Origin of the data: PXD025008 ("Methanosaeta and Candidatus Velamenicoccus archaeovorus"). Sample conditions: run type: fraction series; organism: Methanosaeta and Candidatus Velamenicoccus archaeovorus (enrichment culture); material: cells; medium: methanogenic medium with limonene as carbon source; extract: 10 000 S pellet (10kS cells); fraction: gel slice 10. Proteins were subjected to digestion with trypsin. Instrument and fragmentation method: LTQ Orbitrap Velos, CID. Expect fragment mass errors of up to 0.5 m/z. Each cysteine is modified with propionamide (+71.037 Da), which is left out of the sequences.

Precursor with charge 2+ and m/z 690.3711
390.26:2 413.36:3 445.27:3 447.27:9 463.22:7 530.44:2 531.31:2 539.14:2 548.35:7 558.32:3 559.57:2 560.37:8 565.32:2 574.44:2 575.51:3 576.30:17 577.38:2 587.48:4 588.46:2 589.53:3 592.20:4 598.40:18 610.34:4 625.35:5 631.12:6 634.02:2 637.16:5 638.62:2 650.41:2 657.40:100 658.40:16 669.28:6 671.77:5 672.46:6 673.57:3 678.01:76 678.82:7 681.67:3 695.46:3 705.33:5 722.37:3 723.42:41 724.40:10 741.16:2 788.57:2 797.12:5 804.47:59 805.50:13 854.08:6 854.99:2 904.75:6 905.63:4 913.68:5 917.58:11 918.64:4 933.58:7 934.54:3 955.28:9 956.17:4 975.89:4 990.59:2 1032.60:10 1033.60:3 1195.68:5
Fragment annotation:
- y7, 657.40
- y8, 804.47
- b6, 723.42
- y11(2+), 598.40
- b5, 576.30
- y7+i, 658.40
- y8+i, 805.50
- y9, 917.58
- y10, 1032.60
- b6+i, 724.40
- y5, 447.27
- y6, 560.37
- a5, 548.35
- b4, 463.22
- b8, 933.58
- b6-H2O, 705.33
- y11, 1195.68
- y9+i, 918.64
- y10+i, 1033.60
- b5-H2O, 558.32
- b4-H2O, 445.27
- b8+i, 934.54
- a6, 695.46
- b5+i, 577.38
- b9, 990.59
- y4, 390.26
Top hit: LAYDLFPIGGGTR (confidence 99%)
Elemental formula: C64H98N16O18; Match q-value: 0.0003; Order taken from the database: L1-A2, G10-R13